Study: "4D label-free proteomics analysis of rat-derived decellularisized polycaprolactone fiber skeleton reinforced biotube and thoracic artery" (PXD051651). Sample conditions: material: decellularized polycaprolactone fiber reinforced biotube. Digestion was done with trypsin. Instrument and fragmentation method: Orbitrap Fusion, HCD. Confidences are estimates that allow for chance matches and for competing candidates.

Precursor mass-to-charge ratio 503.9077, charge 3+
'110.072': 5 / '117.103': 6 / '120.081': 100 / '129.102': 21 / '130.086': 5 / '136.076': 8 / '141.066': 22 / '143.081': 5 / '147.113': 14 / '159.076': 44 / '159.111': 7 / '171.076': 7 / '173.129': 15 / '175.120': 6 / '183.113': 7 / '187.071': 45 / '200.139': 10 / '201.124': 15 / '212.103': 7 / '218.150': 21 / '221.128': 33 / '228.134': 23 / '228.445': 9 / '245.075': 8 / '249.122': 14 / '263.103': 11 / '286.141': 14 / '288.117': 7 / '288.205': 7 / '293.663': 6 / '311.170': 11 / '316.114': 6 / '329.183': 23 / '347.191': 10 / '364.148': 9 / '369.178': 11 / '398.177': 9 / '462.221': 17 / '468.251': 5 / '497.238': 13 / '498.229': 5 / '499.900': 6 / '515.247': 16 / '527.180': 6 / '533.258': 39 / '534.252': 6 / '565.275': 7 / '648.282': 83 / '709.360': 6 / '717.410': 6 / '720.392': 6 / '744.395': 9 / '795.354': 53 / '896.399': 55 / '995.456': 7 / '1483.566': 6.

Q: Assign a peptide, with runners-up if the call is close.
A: GEVQTVTFDADEAK (almost certain, 99%)

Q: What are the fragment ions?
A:
* 120.081 = F immonium
* 129.102 = y1-H2O
* 130.086 = y1-NH3
* 147.113 = y1
* 159.076 = a2
* 187.071 = b2
* 200.139 = y2-H2O
* 201.124 = y2-NH3
* 218.150 = y2
* 221.128 = TF-CO internal
* 228.134 = VQ internal
* 245.075 = DE internal
* 249.122 = TF internal
* 263.103 = FD internal
* 286.141 = b3
* 316.114 = ADE internal
* 329.183 = y3-H2O
* 347.191 = y3
* 364.148 = TFD internal
* 398.177 = y7++
* 462.221 = y4
* 497.238 = b5-H2O
* 498.229 = y9++
* 515.247 = b5
* 533.258 = y5
* 648.282 = y6
* 795.354 = y7
* 896.399 = y8
* 995.456 = y9

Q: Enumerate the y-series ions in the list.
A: y1, y2, y3, y4, y5, y6, y7, y8 and y9.